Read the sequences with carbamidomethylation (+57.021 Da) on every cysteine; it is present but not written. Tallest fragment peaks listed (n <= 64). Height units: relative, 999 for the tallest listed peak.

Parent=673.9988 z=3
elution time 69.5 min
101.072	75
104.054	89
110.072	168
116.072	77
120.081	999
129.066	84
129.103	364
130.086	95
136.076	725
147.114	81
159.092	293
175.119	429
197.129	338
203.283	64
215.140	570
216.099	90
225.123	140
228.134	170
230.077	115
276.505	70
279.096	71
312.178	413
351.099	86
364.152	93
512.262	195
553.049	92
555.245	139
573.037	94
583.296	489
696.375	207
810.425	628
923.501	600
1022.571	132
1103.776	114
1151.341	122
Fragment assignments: {"175.119": "y1", "312.178": "y2", "512.262": "y4", "583.296": "y5", "696.375": "y6", "810.425": "y7", "923.501": "y8", "1022.571": "y9", "225.123": "b2-H2O", "555.245": "b5-H2O", "215.140": "a2", "216.099": "internal NT", "228.134": "internal IN", "230.077": "internal DN", "279.096": "internal DY", "364.152": "internal TFD", "110.072": "immonium H", "120.081": "immonium F", "136.076": "immonium Y"}
Proposed peptide: ELDNTFDYVINLAAEHR (0.99)
Modifications: none; Calculated mass: 2018.9698 Da; Precursor mass error: +2.4 ppm; Intensity explained: 75%; Bond coverage: 8 of 16; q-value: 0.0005; Source protein: NAD-dependent epimerase/dehydratase family protein (gne, A0A0B7GSC4)

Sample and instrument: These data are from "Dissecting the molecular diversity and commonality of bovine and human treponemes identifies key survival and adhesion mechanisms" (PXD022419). The sample: material: cell pellet. The protease here was trypsin. Instrument = Q Exactive.